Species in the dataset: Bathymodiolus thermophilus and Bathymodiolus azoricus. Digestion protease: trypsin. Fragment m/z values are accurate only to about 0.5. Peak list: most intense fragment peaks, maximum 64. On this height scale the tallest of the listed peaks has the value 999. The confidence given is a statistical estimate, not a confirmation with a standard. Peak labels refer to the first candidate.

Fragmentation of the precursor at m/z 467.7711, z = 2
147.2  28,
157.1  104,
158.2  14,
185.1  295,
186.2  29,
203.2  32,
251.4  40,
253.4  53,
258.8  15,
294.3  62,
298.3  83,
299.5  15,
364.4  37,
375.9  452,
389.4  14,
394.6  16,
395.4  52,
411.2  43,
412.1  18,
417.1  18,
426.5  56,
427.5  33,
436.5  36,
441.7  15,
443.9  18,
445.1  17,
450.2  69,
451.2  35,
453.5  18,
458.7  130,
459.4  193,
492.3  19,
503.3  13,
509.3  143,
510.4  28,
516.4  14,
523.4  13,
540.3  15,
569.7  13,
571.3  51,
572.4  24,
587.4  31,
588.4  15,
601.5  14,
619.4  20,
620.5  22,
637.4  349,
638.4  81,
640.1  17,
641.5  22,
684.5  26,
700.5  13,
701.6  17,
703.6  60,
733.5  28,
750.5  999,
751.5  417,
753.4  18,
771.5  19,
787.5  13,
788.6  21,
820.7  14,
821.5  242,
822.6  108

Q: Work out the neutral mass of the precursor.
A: 933.528 Da, i.e. (m/z − 1.00728) × 2.

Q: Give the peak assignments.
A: y1 147.2, y2 294.3, y3 395.4, y4 509.3, y5 637.4, y6 750.5, y6 2+ 375.9, y7 821.5, y7 2+ 411.2, b2 185.1, b3 298.3, b6 641.5, b7 788.6, y5-NH3 620.5, y6-NH3 733.5, a2 157.1, precursor-H2O 2+ 458.7, y4 iso1 510.4, y5 iso1 638.4, y6 iso1 751.5, y7 iso1 822.6

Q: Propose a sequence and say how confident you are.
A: IALQNTFK [0.99]

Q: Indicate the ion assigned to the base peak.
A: The peak at m/z 750.5 is the ion y6, which here means the last 6 residues (LQNTFK), charge 1+.

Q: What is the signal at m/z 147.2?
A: The signal at m/z 147.2 is annotated y1: the last residue (K), charge 1+.

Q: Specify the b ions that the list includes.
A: b2, b3, b6 and b7.